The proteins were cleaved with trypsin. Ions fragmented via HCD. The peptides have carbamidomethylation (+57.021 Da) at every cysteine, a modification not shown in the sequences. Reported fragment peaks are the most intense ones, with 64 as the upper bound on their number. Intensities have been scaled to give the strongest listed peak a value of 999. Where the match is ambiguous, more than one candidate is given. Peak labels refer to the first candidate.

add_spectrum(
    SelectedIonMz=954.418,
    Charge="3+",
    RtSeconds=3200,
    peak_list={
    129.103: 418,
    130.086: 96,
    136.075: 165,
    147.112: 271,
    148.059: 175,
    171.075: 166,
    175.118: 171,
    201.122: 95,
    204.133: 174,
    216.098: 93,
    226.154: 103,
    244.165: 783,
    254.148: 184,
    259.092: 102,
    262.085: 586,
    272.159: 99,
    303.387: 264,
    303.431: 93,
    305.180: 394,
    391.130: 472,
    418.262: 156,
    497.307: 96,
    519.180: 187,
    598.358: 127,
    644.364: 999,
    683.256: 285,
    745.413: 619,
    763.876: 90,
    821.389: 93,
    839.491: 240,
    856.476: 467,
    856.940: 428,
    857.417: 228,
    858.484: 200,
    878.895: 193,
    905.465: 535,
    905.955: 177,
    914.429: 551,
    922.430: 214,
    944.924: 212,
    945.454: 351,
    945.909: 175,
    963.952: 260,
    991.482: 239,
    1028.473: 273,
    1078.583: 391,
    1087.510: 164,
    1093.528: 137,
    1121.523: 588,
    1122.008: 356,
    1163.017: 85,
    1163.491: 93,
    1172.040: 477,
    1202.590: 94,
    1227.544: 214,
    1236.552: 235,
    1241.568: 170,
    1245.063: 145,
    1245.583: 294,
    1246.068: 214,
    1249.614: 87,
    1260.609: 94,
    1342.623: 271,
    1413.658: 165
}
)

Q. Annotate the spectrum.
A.
ion	m/z
y2	244.17
y22^2	1121.52
b2	262.09
y18^2	914.43
y23^2	1172.04
b3	391.13
y1-H2O	129.10
y20^2	1028.47
y1	147.11
y19^2	963.95
y9	839.49
y24-NH3^2	1227.54
y17^2	878.90
b4	519.18
int(GPV)	254.15
Y immonium	136.08
y6	598.36
y2-H2O	226.15
y1-NH3	130.09
y5	497.31
y16^2	821.39
y15^2	763.88
y23-H2O^2	1163.02

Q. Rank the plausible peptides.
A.
1. M[Oxidation]NEQTGEEVADDSGYENHGLATGPVPK	99%

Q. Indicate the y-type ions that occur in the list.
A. y1, y2, y5, y6, y9, y15, y16, y17, y18, y19, y20, y22 and y23.